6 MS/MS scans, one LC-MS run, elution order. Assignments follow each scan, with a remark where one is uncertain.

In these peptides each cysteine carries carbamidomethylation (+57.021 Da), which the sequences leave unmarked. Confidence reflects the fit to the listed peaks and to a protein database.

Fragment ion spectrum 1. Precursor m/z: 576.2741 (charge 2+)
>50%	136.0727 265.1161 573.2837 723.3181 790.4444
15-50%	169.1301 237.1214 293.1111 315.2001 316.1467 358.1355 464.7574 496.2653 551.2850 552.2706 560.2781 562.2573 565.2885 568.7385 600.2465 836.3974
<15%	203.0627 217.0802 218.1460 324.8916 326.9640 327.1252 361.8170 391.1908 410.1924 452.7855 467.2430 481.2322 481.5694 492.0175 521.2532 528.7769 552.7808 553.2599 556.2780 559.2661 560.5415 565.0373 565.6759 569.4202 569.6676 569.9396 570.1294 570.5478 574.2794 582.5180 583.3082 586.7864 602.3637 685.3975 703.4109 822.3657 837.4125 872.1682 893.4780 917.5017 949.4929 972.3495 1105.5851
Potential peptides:
* SDLISDTSGEK 90%
Modifications: none
Mass error: -1.5 ppm
Intensity explained: 13%
Precursor neutral mass: 1150.534 Da
Peak annotations: 203.0627 is b2 | 316.1467 is b3 | 410.1924 is y8-17(2+) | 521.2532 is y5 | 723.3181 is y7 | 836.3974 is y8 | 949.4929 is y9

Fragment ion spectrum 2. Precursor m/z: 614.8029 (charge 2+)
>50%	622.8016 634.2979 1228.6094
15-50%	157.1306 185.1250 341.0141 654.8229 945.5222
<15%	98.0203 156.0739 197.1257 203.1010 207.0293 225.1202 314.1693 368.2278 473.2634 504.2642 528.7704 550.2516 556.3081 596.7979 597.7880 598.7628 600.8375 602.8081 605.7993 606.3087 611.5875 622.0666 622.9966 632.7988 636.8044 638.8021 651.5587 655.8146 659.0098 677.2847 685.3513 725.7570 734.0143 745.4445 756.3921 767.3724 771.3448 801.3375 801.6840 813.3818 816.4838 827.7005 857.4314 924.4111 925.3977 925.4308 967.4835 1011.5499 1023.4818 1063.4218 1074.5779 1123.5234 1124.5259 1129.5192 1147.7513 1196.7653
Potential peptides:
* ELETAESTLVH 90%
Modifications: none
Mass error: -5.7 ppm
Intensity explained: 22%
Precursor neutral mass: 1227.591 Da
Peak annotations: 156.0739 is y1 | 225.1202 is b2-18 | 368.2278 is y3 | 556.3081 is y5 | 605.7993 is parent-18(2+) | 685.3513 is y6 | 756.3921 is y7 | 857.4314 is y8 | 1228.6094 is parent

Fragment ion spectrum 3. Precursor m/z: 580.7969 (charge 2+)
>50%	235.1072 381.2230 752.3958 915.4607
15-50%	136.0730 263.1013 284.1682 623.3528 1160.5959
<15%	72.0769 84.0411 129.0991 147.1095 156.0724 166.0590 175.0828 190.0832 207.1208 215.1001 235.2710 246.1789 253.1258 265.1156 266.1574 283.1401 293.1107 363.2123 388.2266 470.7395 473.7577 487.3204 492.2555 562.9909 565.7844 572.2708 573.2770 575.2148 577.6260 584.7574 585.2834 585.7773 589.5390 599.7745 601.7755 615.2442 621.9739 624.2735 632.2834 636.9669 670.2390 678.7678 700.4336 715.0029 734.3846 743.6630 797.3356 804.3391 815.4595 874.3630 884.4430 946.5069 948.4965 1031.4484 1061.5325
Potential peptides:
* VDMDNVQIVK 90%
Modifications: none
Mass error: -9.9 ppm
Intensity explained: 13%
Precursor neutral mass: 1159.579 Da
Peak annotations: 215.1001 is b2 | 246.1789 is y2 | 473.7577 is y8(2+) | 487.3204 is y4 | 575.2148 is b5 | 700.4336 is y6 | 815.4595 is y7 | 946.5069 is y8 | 1061.5325 is y9 | 1160.5959 is parent

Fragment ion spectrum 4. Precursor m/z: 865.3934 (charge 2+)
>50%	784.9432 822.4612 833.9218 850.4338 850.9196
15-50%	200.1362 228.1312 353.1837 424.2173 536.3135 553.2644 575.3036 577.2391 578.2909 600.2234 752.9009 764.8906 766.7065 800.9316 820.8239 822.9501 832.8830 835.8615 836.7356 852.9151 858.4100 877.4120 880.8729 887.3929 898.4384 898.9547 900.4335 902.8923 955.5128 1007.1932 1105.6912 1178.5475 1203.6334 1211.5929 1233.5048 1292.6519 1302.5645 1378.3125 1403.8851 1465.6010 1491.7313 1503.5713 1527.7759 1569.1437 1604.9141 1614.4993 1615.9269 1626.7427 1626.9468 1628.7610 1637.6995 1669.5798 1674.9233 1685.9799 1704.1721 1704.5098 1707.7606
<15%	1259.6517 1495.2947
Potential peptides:
* EQGLTMDETFPGYNK 60%
Precursor neutral mass: 1728.772 Da
Peak annotations: 424.2173 is y3 | 578.2909 is y5 | 1302.5645 is y11

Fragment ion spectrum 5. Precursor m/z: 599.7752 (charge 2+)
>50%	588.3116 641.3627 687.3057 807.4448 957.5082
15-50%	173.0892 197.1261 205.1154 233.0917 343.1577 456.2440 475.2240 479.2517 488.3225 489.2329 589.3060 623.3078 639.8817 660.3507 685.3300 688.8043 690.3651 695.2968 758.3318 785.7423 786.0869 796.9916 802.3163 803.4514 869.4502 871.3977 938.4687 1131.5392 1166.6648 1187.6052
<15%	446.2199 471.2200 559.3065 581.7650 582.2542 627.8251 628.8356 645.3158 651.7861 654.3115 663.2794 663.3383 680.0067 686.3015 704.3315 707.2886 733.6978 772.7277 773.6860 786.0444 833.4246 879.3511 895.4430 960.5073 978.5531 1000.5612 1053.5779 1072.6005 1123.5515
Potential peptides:
* EMMFTIDSPK 90%
Modifications: none
Mass error: -4.3 ppm
Intensity explained: 7%
Precursor neutral mass: 1197.536 Da
Peak annotations: 233.0917 is a2 | 446.2199 is y4 | 559.3065 is y5 | 660.3507 is y6 | 938.4687 is y8

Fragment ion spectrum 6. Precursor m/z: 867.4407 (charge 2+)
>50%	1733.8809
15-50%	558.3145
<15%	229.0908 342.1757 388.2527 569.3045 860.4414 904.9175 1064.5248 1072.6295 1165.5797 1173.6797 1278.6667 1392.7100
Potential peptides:
* NNINITEDQLDGLFK 90%
Modifications: none
Mass error: +2.1 ppm
Intensity explained: 79%
Precursor neutral mass: 1732.867 Da
Peak annotations: 229.0908 is b2 | 342.1757 is b3 | 569.3045 is b5 | 1064.5248 is y9 | 1165.5797 is y10 | 1278.6667 is y11 | 1392.7100 is y12 | 1733.8809 is parent

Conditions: The analysed material came from Cuniculiplasma divulgatum. Cells bead-beaten in ammonium bicarbonate with protease inhibitors; RapiGest denaturation, DTT/iodoacetamide, overnight trypsin digestion; glycophosphorylase B standard spiked; nanoACQUITY UPLC with SYNAPT G2-Si label-free quantification. Sample conditions: strain: S5 (JCM 30642T); material: cells; medium: modified DSMZ medium 88. Protein digestion was performed with trypsin.